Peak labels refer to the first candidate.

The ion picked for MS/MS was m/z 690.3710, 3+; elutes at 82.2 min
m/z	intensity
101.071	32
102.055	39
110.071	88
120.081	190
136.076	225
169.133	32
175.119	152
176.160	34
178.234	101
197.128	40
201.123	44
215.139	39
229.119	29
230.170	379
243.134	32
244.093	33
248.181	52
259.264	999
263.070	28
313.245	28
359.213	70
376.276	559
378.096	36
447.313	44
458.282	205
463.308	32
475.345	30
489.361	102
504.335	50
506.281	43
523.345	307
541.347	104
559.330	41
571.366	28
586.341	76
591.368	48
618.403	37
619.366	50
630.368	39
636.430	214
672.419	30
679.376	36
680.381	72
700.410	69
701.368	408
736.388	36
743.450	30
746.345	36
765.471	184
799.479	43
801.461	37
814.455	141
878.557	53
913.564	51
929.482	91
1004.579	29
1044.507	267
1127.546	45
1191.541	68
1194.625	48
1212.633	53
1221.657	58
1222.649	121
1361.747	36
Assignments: 101.071 imm(Q), 102.055 imm(E), 120.081 imm(F), 201.123 int. DI-CO, 215.139 int. IE-CO, 229.119 int. DI, 230.170 intact tag, 243.134 int. IE, 244.093 int. QD, 263.070 int. DM[Oxidation], 376.276 y1, 378.096 int. DDM[Oxidation], 458.282 b1, 523.345 y2, 586.341 b2, 636.430 y3, 701.368 b3, 765.471 y4, 814.455 b4, 878.557 y5, 929.482 b5, 1044.507 b6, 1127.546 b7-CH4SO, 1191.541 b7
Best candidate: [TMT6plex]-K[Succinyl]QDIDDM[Oxidation]IELFK[TMT6plex] [very likely]
Bonds covered: 11 of 11 | Taxon: Bacillus subtilis | Residues whose order the peaks leave open: none

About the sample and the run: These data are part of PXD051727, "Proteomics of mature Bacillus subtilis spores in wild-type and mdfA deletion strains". The analysed material came from Bacillus subtilis PY79. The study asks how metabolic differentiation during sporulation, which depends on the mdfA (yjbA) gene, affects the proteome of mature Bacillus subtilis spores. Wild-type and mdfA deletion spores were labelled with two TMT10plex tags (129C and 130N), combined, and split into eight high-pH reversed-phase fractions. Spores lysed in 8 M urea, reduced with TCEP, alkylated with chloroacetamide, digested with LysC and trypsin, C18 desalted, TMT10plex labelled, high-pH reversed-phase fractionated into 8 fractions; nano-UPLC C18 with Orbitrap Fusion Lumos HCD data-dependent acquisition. Recorded for this sample: strain: PY79; material: mature spores; extract: high pH reversed-phase peptide fraction; fraction: 2. The protease used was trypsin.